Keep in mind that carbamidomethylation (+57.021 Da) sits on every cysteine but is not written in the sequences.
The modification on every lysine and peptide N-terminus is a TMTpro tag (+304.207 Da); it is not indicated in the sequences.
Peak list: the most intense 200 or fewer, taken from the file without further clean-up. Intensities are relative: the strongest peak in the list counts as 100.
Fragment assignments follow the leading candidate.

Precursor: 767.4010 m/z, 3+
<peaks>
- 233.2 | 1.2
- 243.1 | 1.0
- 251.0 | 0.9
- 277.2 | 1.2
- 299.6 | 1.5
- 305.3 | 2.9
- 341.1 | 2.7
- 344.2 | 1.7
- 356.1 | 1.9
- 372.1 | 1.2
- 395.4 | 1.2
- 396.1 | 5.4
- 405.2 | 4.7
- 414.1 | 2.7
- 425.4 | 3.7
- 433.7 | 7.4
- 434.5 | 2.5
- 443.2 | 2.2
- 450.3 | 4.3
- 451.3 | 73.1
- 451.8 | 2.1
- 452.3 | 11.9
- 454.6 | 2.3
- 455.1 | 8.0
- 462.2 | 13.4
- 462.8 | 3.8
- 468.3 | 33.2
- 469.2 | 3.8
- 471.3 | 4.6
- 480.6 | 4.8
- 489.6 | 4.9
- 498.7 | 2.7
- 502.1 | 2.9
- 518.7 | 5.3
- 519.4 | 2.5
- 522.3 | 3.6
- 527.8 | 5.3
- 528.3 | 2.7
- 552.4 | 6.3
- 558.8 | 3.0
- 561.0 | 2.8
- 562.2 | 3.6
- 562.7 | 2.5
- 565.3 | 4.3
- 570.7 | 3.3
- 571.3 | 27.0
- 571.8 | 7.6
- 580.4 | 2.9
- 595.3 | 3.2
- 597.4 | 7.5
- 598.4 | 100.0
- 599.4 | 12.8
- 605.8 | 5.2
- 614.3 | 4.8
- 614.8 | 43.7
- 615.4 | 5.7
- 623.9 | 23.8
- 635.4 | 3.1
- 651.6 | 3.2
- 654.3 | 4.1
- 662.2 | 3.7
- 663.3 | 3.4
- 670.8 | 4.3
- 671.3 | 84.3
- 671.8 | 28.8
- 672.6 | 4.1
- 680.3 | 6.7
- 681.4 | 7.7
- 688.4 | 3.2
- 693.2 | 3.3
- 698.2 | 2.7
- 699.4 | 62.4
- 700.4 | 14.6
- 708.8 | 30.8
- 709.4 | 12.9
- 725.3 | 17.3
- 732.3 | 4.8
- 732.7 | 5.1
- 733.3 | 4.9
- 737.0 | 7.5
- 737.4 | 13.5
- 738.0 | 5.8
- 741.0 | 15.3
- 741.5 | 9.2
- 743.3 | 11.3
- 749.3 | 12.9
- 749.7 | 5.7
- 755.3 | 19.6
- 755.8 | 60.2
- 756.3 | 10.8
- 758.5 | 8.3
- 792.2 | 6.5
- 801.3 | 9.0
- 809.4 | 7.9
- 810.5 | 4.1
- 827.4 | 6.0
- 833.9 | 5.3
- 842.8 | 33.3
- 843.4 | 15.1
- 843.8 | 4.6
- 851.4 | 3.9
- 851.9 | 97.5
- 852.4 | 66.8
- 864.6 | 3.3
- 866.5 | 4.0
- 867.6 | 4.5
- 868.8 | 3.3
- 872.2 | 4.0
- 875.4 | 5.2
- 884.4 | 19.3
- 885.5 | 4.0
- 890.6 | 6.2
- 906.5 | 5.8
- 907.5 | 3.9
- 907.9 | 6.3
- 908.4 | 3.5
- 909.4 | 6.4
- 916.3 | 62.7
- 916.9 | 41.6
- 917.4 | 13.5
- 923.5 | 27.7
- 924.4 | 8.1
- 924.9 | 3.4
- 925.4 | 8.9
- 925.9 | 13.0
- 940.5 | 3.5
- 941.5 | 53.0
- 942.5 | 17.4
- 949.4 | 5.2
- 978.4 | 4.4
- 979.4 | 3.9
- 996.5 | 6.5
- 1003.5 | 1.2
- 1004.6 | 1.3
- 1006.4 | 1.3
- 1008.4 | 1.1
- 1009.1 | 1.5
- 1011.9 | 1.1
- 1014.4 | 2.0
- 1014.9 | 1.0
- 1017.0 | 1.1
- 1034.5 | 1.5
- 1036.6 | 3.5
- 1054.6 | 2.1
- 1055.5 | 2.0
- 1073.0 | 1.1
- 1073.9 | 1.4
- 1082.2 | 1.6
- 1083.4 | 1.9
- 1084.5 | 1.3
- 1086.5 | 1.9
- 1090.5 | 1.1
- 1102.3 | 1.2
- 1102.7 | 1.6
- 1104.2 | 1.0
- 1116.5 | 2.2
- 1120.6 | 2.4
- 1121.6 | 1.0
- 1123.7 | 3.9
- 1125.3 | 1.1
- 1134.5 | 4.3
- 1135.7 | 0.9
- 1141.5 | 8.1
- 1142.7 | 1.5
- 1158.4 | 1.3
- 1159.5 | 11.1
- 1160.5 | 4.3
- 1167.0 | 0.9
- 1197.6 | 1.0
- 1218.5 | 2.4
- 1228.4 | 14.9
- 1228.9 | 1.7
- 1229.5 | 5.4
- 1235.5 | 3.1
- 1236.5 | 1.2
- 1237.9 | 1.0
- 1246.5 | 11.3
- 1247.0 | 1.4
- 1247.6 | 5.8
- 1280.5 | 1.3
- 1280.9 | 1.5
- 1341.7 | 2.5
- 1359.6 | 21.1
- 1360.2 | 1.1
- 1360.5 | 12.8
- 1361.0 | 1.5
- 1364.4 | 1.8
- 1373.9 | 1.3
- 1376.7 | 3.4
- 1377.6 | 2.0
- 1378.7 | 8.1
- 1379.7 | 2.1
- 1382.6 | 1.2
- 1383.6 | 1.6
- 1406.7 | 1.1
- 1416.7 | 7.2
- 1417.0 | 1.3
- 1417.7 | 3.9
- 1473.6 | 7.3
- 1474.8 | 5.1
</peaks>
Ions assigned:
ion	m/z
y1	451.3
b1	468.3
b1+i	469.2
y7^2	527.8
b2	565.3
y8^2 or b7-18^2	571.3
y2	598.4
y2+i	599.4
b8-18^2	614.8
b8^2	623.9
b9-18^2	671.3
y3-18	681.4
y3	699.4
y3+i	700.4
b10^2	708.8
b3	725.3
b11^2	737.4
b12^2	801.3
y4	827.4
b13-18^2	842.8
b13^2	851.9
y5-18	866.5
y5	884.4
y5+i	885.5
b5	909.4
y14^2	916.9
y6-18	923.5
y6-18+i	924.4
b14^2	925.9
y6	941.5
y6+i	942.5
b6	996.5
y7	1054.6
b7-18 or y8	1141.5
b7	1159.5
b7+i	1160.5
b8	1246.5
b9	1359.6
b10	1416.7
b11	1473.6
b11+i	1474.8
Rank 1: YPCPSSYSIGGQTFK
Certainty: very strong
Modifications: only the fixed ones
Calculated mass: 2299.1804 Da
Precursor error: +0.3 ppm
Intensity explained: 53%
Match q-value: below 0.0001
Source protein: Cell division protein FtsI [Peptidoglycan synthetase] (KY5_2722c, A0A291Q7H5)
Position in protein: 379-393
Species: Streptomyces formicae

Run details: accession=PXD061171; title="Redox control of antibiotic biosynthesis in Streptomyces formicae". The sample was prepared from Streptomyces formicae. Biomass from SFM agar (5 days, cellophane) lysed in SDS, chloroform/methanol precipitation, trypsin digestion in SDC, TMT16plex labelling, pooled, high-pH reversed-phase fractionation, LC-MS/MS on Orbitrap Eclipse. Sample conditions: material: whole-cell biomass; medium: SFM agar; time: 5 days growth. Peptides were generated by digestion with trypsin. MS2 spectra: CID, acquired on Orbitrap Eclipse. Low-resolution MS/MS; allow 0.5 m/z on fragment masses.